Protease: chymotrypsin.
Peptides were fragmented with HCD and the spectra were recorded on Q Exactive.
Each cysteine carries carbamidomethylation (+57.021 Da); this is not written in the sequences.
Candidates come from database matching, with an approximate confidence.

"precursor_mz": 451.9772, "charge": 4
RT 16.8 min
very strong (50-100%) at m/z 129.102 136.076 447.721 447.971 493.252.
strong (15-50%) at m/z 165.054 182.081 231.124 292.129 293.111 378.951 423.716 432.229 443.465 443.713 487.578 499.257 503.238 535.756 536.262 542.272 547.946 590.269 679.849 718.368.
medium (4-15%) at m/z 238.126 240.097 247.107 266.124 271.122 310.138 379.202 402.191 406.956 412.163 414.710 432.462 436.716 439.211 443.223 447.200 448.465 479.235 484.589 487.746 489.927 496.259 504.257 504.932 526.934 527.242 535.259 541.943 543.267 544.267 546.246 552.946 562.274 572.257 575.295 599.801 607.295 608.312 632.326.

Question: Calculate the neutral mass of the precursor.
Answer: It comes to 1803.880 Da, via (m/z − 1.00728) × 4.

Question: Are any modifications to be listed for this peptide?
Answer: Negative.

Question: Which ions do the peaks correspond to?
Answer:
mz,ion
136.076,immonium Y
182.081,y1
266.124,int(HQ)
271.122,b2-NH3
292.129,y2-H2O
293.111,y2-NH3
310.138,y2
402.191,b3
414.710,b7-H2O(2+)
423.716,b7(2+)
447.200,y3
447.721,parent-NH3(4+)
447.971,parent-NH3(4+) isotope
479.235,b8-NH3(2+)
487.746,b8(2+)
499.257,b12(3+)
503.238,b4
535.756,y8-NH3(2+)
536.262,y8-NH3(2+) isotope
541.943,b13(3+)
543.267,b9-NH3(2+)
544.267,y8(2+)
562.274,a5
572.257,b5-H2O
575.295,y4
590.269,b5
599.801,y9-NH3(2+)
607.295,b10-NH3(2+)
608.312,y9(2+)
679.849,b11(2+)
718.368,b6

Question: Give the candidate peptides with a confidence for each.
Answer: MRNTSKQQQQKHQY (confidence 99%)

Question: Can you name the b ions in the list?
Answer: b3, b4, b5, b6, b7, b8, b11, b12 and b13.

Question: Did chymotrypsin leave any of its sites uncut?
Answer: Missed cleavages: none.

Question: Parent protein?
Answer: Eukaryotic translation initiation factor 3 subunit H (EIF3H, O15372), residues 264 to 277.